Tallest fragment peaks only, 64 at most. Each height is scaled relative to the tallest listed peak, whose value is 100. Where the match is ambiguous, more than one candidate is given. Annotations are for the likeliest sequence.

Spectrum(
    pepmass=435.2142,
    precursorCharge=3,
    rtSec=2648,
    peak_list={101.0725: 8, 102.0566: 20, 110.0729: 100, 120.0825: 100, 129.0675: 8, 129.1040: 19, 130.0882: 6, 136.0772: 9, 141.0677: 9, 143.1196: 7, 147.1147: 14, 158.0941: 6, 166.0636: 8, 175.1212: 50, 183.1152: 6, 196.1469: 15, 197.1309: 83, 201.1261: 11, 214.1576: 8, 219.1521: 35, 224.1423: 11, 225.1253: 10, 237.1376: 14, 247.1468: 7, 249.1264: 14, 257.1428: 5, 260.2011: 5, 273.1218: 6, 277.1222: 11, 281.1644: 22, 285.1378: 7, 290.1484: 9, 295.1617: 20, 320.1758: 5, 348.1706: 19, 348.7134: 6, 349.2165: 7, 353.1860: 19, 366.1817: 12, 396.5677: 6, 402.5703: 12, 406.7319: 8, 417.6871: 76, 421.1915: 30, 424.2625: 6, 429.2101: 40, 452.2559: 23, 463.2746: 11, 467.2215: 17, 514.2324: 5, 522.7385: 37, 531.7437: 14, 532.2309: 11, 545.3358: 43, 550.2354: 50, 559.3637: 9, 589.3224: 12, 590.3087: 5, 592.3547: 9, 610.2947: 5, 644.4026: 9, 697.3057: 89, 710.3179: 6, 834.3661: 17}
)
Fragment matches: 175.1212 = y1, 290.1484 = y2, 421.1915 = y3, 550.2354 = y4, 697.3057 = y5, 834.3661 = y6, 417.6871 = y6++, 467.2215 = y7++, 531.7437 = y8++, 158.0941 = y1-NH3, 273.1218 = y2-NH3, 522.7385 = y8-H2O++, 224.1423 = b2-H2O, 225.1253 = b2-NH3, 353.1860 = b3-H2O, 452.2559 = b4-H2O, 589.3224 = b5-H2O, 295.1617 = b5-H2O++, 101.0725 = a1, 214.1576 = a2, 429.2101 = p-H2O+++, 237.1376 = int(VH), 249.1264 = int(FE-CO), 257.1428 = int(HF-CO), 277.1222 = int(FE), 285.1378 = int(HF), 348.1706 = int(EVH-H2O), 366.1817 = int(EVH), 102.0566 = imm(E), 110.0729 = imm(H), 120.0825 = imm(F)
Best match: QLEVHFEMDR, firm
Modifications: none; Chemical formula: C56H86N16O18S; Precursor mass error: +13.9 ppm; Intensity explained: 67%; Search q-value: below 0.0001; Measured neutral mass: 1302.621 Da

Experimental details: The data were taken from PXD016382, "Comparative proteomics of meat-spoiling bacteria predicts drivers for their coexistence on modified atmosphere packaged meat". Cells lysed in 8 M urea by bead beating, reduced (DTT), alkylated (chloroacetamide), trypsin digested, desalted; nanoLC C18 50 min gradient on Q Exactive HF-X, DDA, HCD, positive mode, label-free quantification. Recorded for this sample: material: bacterial cells; medium: meat simulation medium; time: exponential growth phase. Digested with trypsin. Acquired on Q Exactive HF-X with HCD.